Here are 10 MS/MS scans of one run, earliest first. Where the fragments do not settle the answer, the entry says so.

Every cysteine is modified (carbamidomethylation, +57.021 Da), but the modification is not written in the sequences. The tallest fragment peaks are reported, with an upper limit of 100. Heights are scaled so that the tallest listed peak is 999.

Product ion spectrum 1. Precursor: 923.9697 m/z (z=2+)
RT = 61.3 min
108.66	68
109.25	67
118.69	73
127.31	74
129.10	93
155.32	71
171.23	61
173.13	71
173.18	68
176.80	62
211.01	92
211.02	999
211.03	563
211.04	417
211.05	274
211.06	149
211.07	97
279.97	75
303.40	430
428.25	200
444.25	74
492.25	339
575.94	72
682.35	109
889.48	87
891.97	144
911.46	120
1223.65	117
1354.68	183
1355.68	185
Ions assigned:
492.25	y4
444.25	b4
682.35	b6 +TH
911.46	b8 +TQ
1223.65	b12
1354.68	b13 +M
129.10	y1-H2O
428.25	y4-CH4SO
1355.68	b13 13C
Likeliest peptide: KTDVTHTQAAVAMPTM[Oxidation]K isolated at M+1
Match confidence: very likely, 90%

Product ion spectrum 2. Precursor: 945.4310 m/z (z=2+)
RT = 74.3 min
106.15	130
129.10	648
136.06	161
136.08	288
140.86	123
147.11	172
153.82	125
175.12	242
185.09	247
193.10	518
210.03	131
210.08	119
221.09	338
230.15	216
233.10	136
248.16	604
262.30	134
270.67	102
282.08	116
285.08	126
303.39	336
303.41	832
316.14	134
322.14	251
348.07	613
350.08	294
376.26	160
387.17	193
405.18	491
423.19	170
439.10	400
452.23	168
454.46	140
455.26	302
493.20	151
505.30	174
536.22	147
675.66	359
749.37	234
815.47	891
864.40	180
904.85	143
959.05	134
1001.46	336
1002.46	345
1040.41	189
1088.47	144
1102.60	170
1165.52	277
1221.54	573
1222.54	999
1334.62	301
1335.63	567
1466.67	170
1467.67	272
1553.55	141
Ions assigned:
147.11	y1 +K
248.16	y2 +T
376.26	y3 +K
505.30	y4 +E
749.37	y6 +DE
864.40	y7 +D
1001.46	y8 +H
1221.54	y10 +GY
1334.62	y11 +L
221.09	b2 +GY
322.14	b3 +T
423.19	b4 +T
129.10	y1-H2O
230.15	y2-H2O
405.18	b4-H2O
536.22	b5-H2O
193.10	a2
136.08	Imm-Y
1002.46	y8 13C
1222.54	y10 13C
1335.63	y11 13C
Likeliest peptide: GYTTMLGYHDDEEKTK isolated at M+2
Match confidence: near certain, 99%

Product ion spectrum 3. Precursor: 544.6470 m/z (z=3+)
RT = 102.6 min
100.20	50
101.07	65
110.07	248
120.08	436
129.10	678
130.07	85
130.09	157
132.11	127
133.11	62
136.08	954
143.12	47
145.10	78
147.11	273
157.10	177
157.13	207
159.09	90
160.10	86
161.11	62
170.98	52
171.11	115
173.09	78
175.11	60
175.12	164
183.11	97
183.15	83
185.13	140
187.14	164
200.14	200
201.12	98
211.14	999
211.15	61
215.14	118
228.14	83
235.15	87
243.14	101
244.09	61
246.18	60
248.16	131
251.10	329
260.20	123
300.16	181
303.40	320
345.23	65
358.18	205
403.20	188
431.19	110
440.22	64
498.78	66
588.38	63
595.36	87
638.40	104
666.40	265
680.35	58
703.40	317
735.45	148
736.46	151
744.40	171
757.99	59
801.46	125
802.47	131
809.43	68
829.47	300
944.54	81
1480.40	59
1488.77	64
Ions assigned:
147.11	y1 +K
246.18	y2 +V
588.38	y5 +QTL
703.40	y6 +D
802.47	y7 +V
595.36	b5
666.40	b6 +A
829.47	b7 +Y
129.10	y1-H2O
130.09	y1-NH3
201.12	a2
638.40	a6
101.07	Imm-Q
136.08	Imm-Y
Likeliest peptide: LDRPIAYVDQTLVK isolated at M+1
Match confidence: near certain, 99%

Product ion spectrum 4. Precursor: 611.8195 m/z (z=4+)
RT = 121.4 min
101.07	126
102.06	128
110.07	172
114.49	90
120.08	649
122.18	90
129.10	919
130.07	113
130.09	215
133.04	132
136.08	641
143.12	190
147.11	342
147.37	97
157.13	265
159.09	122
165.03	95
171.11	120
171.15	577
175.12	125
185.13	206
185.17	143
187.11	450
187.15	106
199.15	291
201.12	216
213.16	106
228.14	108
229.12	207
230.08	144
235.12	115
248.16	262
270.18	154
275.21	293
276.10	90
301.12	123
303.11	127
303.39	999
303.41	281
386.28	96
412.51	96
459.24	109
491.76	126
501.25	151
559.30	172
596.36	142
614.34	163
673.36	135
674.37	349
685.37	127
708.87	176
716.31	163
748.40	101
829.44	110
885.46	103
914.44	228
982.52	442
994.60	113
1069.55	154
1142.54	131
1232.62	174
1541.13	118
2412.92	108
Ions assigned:
147.11	y1 +K
275.21	y2 +K
748.40	y6
885.46	y7 +H
982.52	y8 +P
491.76	y8(2+)
1069.55	y9 +S
1232.62	y10 +Y
673.36	y11(2+) +L
708.87	y12(2+) +A
199.15	b2 +VV
270.18	b3 +A
501.25	b5 +AC
614.34	b6 +L
685.37	b7 +A
914.44	b9 +ND
129.10	y1-H2O
130.09	y1-NH3
187.11	y3-NH3(2+)
559.30	y4-NH3
171.15	a2
143.12	internal VA-CO
157.13	internal LA-CO
171.11	internal VA
185.13	internal LA
201.12	internal DI-CO
229.12	internal DI
230.08	internal ND
235.12	internal PH
301.12	internal AND
303.11	internal AAC
110.07	Imm-H
133.04	Imm-C(cam)
136.08	Imm-Y
159.09	Imm-W
Likeliest peptide: VVAACLANDIALYSPHTAWDKK isolated at M+1
Match confidence: near certain, 98%

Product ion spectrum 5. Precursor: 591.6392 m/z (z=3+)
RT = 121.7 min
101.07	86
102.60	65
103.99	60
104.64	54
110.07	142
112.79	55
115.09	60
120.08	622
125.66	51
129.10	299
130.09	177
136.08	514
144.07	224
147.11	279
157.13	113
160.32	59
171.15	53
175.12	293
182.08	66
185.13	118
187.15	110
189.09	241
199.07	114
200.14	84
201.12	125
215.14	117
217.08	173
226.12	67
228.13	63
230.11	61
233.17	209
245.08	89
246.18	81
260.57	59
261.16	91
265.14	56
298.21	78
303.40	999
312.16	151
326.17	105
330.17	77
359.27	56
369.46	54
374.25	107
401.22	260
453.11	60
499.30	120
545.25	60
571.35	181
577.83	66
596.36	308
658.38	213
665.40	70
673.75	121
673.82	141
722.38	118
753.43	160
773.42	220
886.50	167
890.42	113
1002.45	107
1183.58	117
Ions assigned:
147.11	y1 +K
246.18	y2 +V
359.27	y3 +L
571.35	y5 +PD
658.38	y6 +S
1183.58	y11
722.38	y13(2+) +FI
217.08	b2 +DT
330.17	b3 +I
1002.45	b9
129.10	y1-H2O
130.09	y1-NH3
199.07	b2-H2O
312.16	b3-H2O
189.09	a2
326.17	internal PDL
374.25	internal IFI
120.08	Imm-F
Likeliest peptide: DTIFIDSSTISPDLVK plus a sodium ion in place of a proton (+21.982 Da), site not determined
Match confidence: very likely, 90%

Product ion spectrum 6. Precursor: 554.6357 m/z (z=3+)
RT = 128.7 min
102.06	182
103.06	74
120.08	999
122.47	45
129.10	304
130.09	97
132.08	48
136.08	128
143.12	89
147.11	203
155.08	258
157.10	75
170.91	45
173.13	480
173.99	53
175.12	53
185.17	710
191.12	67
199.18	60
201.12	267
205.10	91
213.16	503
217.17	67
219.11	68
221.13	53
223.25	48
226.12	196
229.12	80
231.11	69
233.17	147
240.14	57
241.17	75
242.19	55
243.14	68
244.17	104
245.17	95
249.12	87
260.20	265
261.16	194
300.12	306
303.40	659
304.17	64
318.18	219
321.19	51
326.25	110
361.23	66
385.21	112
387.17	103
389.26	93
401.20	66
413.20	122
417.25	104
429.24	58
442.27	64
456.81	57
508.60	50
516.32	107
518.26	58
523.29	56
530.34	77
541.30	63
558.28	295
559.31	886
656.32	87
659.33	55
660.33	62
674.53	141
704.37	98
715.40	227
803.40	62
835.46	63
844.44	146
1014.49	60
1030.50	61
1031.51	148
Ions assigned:
147.11	y1 +K
260.20	y2 +L
559.31	y5 +PSD
715.40	y7 +GV
844.44	y8 +E
201.12	b2 +SL
429.24	b4 +VE
704.37	b7 +FAG
129.10	y1-H2O
130.09	y1-NH3
242.19	y2-H2O
541.30	y5-H2O
173.13	a2
300.12	internal PSD
413.20	internal PSDL
102.06	Imm-E
120.08	Imm-F
Likeliest peptide: SLVEFAGLEGVPSDLK isolated at M+1
Match confidence: near certain, 99%

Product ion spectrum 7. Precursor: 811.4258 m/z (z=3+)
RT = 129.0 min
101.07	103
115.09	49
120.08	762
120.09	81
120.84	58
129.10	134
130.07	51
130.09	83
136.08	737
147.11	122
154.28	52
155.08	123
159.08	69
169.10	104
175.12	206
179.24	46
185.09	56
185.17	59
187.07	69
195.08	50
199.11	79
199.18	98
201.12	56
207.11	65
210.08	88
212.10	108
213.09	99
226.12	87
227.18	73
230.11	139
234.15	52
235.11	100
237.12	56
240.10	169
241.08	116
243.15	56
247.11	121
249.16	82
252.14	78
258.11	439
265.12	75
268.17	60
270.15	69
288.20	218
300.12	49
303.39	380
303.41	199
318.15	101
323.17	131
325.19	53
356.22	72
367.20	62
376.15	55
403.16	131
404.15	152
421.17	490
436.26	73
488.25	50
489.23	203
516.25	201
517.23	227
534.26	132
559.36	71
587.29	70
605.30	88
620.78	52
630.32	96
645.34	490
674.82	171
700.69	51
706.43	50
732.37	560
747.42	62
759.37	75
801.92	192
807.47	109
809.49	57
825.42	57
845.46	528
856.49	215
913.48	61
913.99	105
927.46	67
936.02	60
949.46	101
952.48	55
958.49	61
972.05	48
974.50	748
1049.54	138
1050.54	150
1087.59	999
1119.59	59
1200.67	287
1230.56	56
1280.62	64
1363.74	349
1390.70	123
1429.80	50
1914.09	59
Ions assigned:
175.12	y1 +R
288.20	y2 +L
559.36	y5 +ASL
706.43	y6 +F
807.47	y7 +T
1390.70	y12
913.48	y16(2+)
265.12	b2 +YT
605.30	b6
927.46	b9 +PPQ
247.11	b2-H2O
318.15	b3-H2O
587.29	b6-H2O
1119.59	b11-H2O
237.12	a2
101.07	Imm-Q
120.08	Imm-F
136.08	Imm-Y
913.99	y16(2+) 13C
Likeliest peptide: YTAPATPPQLPEDNQTFASLLR isolated at M+2
Match confidence: very likely, 85%
Competing matches: YTAPTAPPQLPEDNQTFASLLR isolated at M+2 (long shot, 5%)
Two adjacent residues could be the other way round.

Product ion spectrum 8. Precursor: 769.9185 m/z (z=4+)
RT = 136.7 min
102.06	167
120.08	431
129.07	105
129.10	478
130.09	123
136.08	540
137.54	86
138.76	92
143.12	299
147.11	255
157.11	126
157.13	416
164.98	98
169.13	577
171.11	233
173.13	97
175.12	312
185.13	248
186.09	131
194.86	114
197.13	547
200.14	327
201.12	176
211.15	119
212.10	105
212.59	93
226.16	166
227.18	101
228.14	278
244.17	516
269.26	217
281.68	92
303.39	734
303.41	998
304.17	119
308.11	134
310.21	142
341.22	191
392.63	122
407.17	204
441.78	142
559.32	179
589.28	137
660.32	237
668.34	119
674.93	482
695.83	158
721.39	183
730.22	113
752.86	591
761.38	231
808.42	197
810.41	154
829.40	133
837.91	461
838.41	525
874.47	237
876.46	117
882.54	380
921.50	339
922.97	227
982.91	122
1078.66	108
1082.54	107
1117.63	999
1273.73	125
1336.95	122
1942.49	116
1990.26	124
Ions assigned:
147.11	y1 +K
244.17	y2 +P
721.39	y6
808.42	y7 +S
921.50	y8 +L
1117.63	y10 +PV
559.32	y10(2+)
660.32	b11(2+)
695.83	b12(2+) +A
752.86	b13(2+) +N
837.91	b15(2+) +LG
922.97	b17(2+) +IG
129.10	y1-H2O
130.09	y1-NH3
226.16	y2-H2O
829.40	b15-NH3(2+)
228.14	internal GIG
310.21	internal IPV
341.22	internal LGIG
102.06	Imm-E
120.08	Imm-F
136.08	Imm-Y
838.41	b15(2+) 13C
Likeliest peptide: RVALEFHDGMYANLGIGIPVLSSNYIPK isolated at M+2
Match confidence: very likely, 90%

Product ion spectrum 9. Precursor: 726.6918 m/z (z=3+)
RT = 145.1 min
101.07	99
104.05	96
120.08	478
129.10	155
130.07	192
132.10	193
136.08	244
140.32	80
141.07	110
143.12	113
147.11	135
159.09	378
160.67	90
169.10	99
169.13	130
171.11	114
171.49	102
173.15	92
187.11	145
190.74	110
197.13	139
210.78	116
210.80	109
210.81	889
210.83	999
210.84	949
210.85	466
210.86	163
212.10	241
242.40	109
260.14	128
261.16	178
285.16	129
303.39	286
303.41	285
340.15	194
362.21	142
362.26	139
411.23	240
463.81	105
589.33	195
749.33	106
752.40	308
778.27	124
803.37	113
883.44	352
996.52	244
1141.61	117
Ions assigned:
147.11	y1 +K
261.16	y3 +GG
362.21	y4 +T
589.33	y6 +NL
752.40	y7 +Y
883.44	y8 +M
996.52	y9 +L
129.10	y1-H2O
187.11	y2-NH3
141.07	b2-H2O
212.10	b3-H2O
104.05	Imm-M
120.08	Imm-F
136.08	Imm-Y
159.09	Imm-W
Likeliest peptide: GTAMFGTIDTWLMYNLTGGK isolated at M+1
Match confidence: very likely, 90%

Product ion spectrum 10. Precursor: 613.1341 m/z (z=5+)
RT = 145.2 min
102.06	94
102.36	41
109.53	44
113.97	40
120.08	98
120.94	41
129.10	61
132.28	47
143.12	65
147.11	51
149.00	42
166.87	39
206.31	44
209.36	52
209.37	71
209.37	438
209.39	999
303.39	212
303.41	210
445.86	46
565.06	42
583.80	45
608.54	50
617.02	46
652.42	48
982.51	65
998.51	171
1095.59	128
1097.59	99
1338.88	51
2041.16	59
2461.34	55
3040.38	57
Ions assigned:
147.11	y1 +K
982.51	y8
1095.59	y9 +L
998.51	b10
1097.59	b11 +V
129.10	y1-H2O
102.06	Imm-E
120.08	Imm-F
Likeliest peptide: YGNLHGSVLGVEAVLATGQVLDLMSNFKK isolated at M+1
Match confidence: toss-up, 60%

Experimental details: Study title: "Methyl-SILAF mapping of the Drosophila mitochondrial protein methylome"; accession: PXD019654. The sample was sourced from Drosophila melanogaster. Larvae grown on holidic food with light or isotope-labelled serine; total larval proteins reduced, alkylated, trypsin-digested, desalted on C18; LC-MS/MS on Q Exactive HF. Digestion was done with trypsin. The data were collected using HCD fragmentation.